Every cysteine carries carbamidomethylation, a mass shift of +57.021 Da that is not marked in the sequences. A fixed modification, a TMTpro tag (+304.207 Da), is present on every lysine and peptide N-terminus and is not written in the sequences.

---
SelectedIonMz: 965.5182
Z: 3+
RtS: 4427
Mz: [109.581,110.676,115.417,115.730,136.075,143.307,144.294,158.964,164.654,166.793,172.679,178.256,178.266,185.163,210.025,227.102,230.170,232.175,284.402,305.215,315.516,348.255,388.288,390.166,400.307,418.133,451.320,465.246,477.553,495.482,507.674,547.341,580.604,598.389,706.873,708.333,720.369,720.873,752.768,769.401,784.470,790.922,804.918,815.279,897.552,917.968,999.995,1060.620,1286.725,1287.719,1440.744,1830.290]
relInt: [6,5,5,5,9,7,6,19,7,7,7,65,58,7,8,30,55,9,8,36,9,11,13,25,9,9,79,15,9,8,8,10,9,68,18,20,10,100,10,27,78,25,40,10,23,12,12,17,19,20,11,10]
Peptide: CQDKEGNPAPEYIWFK (0.99)
PTMs: only the fixed ones
Molecular formula: C114[13C]21H203N25[15N]6O36S
Calculated monoisotopic mass: 2893.5254 Da
Error: +2.5 ppm
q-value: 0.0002
Protein: Junctional adhesion molecule B (Jam2, Q9JI59)
Stretches of unproven order: Q2-D3, K4-N7, P10-E11
Ions assigned: {"y1": 451.320, "y2": 598.389, "y3": 784.470, "y4": 897.552, "y5": 1060.620, "y7": 1286.725, "b1": 465.246, "b3": 708.333, "b7": 1440.744, "b7++": 720.873, "b8++": 769.401, "b9++": 804.918, "b11++": 917.968, "int PE": 227.102, "int PEY": 390.166, "immonium Y": 136.075, "tag ion": 305.215, "y7 M+1": 1287.719}

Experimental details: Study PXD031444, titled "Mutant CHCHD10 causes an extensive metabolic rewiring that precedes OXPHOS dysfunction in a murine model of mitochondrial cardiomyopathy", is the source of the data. Biological source: Mus musculus. Sample details: material: heart. Proteolytic enzyme: trypsin. MS instrument: Orbitrap Fusion Lumos | fragmentation: HCD.